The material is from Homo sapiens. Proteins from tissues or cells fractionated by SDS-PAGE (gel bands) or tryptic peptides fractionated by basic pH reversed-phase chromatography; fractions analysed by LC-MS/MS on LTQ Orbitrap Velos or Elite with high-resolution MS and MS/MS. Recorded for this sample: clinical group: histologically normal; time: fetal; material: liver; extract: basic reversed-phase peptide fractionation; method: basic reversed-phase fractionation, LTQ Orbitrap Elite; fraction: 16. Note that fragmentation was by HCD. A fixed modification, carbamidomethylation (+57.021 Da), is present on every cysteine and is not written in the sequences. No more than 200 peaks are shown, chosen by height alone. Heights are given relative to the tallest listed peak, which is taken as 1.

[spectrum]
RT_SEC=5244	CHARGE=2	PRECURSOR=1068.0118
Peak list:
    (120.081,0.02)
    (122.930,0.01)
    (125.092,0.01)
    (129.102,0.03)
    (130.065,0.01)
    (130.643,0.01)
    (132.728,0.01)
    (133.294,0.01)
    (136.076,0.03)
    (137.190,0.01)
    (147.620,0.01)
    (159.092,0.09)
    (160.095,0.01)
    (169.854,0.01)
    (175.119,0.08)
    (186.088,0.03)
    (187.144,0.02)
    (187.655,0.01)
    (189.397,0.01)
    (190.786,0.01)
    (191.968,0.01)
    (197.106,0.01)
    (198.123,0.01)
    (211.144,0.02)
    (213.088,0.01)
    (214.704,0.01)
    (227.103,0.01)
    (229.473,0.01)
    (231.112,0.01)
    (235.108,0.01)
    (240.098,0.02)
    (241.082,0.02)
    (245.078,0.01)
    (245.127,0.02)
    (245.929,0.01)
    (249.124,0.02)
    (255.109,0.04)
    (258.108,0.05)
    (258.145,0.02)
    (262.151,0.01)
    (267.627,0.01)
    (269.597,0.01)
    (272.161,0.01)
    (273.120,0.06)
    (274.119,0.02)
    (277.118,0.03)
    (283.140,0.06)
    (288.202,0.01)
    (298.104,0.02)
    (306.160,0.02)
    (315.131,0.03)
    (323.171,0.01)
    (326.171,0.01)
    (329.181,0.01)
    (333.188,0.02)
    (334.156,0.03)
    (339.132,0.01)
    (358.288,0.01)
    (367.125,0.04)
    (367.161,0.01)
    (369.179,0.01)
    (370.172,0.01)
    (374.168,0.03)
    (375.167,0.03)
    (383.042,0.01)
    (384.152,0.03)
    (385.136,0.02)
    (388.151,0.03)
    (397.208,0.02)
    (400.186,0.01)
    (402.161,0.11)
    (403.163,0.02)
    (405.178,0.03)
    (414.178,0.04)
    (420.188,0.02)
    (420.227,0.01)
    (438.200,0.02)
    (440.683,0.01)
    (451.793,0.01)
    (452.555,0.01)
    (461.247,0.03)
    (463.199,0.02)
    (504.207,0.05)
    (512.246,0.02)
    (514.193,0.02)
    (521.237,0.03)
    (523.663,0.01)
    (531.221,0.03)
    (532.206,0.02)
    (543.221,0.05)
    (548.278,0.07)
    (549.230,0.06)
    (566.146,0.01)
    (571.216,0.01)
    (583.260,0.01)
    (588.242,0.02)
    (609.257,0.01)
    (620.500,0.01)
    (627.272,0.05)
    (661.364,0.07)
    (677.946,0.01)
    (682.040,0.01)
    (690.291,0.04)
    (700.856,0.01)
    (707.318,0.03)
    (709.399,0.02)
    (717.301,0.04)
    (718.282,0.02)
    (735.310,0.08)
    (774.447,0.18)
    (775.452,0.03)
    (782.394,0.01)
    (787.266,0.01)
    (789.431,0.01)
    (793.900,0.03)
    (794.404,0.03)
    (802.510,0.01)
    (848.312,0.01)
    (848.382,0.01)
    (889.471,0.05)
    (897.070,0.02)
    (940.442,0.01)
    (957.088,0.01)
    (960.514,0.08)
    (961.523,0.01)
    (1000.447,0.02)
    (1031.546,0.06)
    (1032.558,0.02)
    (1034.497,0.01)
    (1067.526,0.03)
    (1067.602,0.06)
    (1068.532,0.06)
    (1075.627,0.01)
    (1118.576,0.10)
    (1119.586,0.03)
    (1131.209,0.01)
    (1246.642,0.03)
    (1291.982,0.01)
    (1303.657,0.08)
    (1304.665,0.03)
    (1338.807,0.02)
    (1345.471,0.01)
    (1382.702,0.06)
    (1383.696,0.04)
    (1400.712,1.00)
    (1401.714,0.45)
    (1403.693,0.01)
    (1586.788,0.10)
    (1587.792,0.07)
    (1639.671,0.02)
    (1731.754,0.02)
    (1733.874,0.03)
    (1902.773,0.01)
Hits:
#1 SGQEFWPGQSAADILSGAASR (prob. 99%)
Modifications: none | Molecular formula: C92H139N27O32 | Precursor error: +0.5 ppm | Explained intensity: 71% | Bonds covered: 17 of 20 | Protein match: GDP-fucose protein O-fucosyltransferase 2 (POFUT2, Q9Y2G5) | Location: 22-42 | Taxon: Homo sapiens | Order taken from the database: S1-Q3, G17-A18
Fragment ions: 120.081 [imm. F], 159.092 [imm. W], 160.095 [imm. W 13C], 175.119 [y1], 186.088 [internal-GQ], 240.098 [internal-QE-H2O], 245.127 [a3], 249.124 [internal-EF-CO], 255.109 [b3-H2O], 258.108 [internal-QE], 258.145 [internal-LSG], 262.151 [y2], 273.120 [b3], 277.118 [internal-EF], 283.140 [internal-PGQ], 306.160 [internal-FW-CO], 315.131 [internal-GQE], 329.181 [internal-LSGA], 333.188 [y3], 334.156 [internal-FW], 370.172 [internal-PGQS], 374.168 [a4], 384.152 [b4-H2O], 385.136 [b4-NH3], 402.161 [b4], 403.163 [b4 13C], 405.178 [internal-QEF], 461.247 [y5], 463.199 [internal-EFW], 512.246 [internal-PGQSAA], 521.237 [a5], 531.221 [b5-H2O], 532.206 [b5-NH3], 548.278 [y6], 549.230 [b5], 661.364 [y7], 700.856 [y15(2+)], 707.318 [a6], 717.301 [b6-H2O], 718.282 [b6-NH3], 735.310 [b6], 774.447 [y8], 775.452 [y8 13C], 793.900 [y16(2+)], 794.404 [y16(2+) 13C], 889.471 [y9], 960.514 [y10], 961.523 [y10 13C], 1031.546 [y11], 1118.576 [y12], 1119.586 [y12 13C], 1246.642 [y13], 1303.657 [y14], 1304.665 [y14 13C], 1382.702 [y15-H2O], 1383.696 [y15-H2O 13C], 1400.712 [y15], 1401.714 [y15 13C], 1586.788 [y16], 1587.792 [y16 13C], 1733.874 [y17]